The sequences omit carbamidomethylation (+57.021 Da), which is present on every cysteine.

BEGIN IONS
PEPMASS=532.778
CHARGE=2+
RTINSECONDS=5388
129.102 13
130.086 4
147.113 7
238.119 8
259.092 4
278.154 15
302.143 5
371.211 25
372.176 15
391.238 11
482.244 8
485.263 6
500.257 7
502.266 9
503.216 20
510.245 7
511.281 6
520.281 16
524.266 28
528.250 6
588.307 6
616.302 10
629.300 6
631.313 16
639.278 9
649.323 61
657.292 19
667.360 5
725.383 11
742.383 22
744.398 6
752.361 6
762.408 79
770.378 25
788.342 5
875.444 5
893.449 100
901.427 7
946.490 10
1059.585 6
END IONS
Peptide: [Carbamyl]-KMLEEIMK (confidence 90%)
Backbone bonds with an ion: 7 of 7 | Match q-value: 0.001 | Protein: Fibrinogen gamma chain (FGG, P02679) | Position in protein: 114-121 | Organism: Homo sapiens | Residues whose order the peaks leave open: none
Annotation: y7 893.449; y6 762.408; y5 649.323; p-NH3^2 524.266; b6-NH3 770.378; int(MLEE) 503.216; b5-NH3 657.292; y5-H2O 631.313; y4 520.281; y2 278.154; int(LEE) 372.176; y1-H2O 129.102; y3 391.238; y4-H2O 502.266; y1 147.113; int(LEEI) 485.263; y6-H2O 744.398; b4-NH3 528.250; y7-H2O 875.444; int(EE) 259.092; y1-NH3 130.086

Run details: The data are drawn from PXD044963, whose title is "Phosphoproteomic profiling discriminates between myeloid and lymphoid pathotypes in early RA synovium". The sample analysed here came from Homo sapiens. Conditions of this sample: material: synovial tissue biopsy; clinical group: rheumatoid arthritis, lymphoid pathotype; treatment: none (treatment-naive); extract: total proteome. Protease for the digest: trypsin. Recorded on Q Exactive.